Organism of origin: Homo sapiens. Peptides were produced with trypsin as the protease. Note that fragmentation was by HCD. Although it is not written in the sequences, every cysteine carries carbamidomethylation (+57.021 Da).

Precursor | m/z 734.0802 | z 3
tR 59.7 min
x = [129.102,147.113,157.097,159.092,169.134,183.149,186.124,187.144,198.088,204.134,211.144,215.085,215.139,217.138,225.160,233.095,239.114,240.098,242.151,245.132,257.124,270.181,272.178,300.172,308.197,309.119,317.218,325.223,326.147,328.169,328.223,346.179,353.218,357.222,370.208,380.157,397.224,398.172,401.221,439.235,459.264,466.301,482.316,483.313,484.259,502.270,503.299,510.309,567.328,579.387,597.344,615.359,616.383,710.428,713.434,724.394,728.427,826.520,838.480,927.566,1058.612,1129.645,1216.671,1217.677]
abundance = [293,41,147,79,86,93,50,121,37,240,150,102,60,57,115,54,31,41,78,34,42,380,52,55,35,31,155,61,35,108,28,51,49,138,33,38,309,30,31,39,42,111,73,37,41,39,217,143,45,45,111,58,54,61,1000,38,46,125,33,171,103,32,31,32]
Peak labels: 147.11 y1; 204.13 y2; 317.22 y3; 503.30 y4; 616.38 y5; 713.43 y6; 357.22 y6 2+; 826.52 y7; 927.57 y8; 1058.61 y9; 1129.65 y10; 1216.67 y11; 157.10 b2; 270.18 b3; 401.22 b4; 502.27 b5; 615.36 b6; 186.12 y2-H2O; 484.26 b5-H2O; 597.34 b6-H2O; 710.43 b7-H2O; 838.48 b8-H2O; 129.10 a2; 183.15 internal LP-CO; 187.14 internal TL-CO; 211.14 internal LP; 215.09 internal MT-H2O; 215.14 internal TL; 217.14 internal LM-CO; 233.10 internal MT; 242.15 internal LQ; 245.13 internal LM; 257.12 internal QQ; 272.18 internal LW-CO; 300.17 internal LW; 328.17 internal LMT-H2O; 328.22 internal TLL; 346.18 internal LMT; 370.21 internal LQQ; 397.22 internal PLW; 459.26 internal LMTL; 510.31 internal LPLW; 567.33 internal PLWIG; 159.09 Imm-W; 1217.68 y11 M+1
Peptide call: GVLMTLLQQSAMTLPLWIGK
Match confidence: near certain, 99%
Modified residues: none
Bonds covered: 16 of 19
Protein match: SAGA-associated factor 29 (SGF29, Q96ES7)
Neutral mass: 2199.219 Da